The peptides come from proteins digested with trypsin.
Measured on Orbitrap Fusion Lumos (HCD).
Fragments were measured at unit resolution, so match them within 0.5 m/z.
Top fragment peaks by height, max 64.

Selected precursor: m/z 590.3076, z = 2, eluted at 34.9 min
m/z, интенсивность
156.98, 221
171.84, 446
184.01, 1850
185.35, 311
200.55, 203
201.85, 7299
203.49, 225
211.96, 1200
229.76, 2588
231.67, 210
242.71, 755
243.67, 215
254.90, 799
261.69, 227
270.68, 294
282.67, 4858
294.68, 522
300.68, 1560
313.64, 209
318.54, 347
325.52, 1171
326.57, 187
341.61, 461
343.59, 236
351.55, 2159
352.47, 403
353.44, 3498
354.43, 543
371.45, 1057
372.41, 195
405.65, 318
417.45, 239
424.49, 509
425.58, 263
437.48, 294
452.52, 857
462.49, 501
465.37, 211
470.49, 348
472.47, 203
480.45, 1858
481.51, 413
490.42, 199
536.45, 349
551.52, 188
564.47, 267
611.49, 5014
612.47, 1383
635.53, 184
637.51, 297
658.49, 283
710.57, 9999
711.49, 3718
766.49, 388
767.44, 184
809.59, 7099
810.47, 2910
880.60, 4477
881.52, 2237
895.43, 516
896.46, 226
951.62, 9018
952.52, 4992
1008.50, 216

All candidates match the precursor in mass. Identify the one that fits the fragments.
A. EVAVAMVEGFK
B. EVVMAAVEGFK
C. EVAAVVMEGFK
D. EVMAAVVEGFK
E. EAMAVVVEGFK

C. Counting the matched b and y ions gives 7 for A, 5 for B, 11 for C, 4 for D and 5 for E.

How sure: high, 99%
Matched peaks: 351.55 (y3 +GFK), 480.45 (y4 +E), 611.49 (y5 +M), 710.57 (y6 +V), 809.59 (y7 +V), 880.60 (y8 +A), 951.62 (y9 +A), 371.45 (b4), 470.49 (b5 +V), 462.49 (y4-H2O), 353.44 (b4-H2O), 452.52 (b5-H2O), 551.52 (b6-H2O), 352.47 (y3 iso1), 354.43 (b4-H2O iso1), 372.41 (b4 iso1), 481.51 (y4 iso1), 612.47 (y5 iso1), 711.49 (y6 iso1), 810.47 (y7 iso1), 881.52 (y8 iso1), 952.52 (y9 iso1)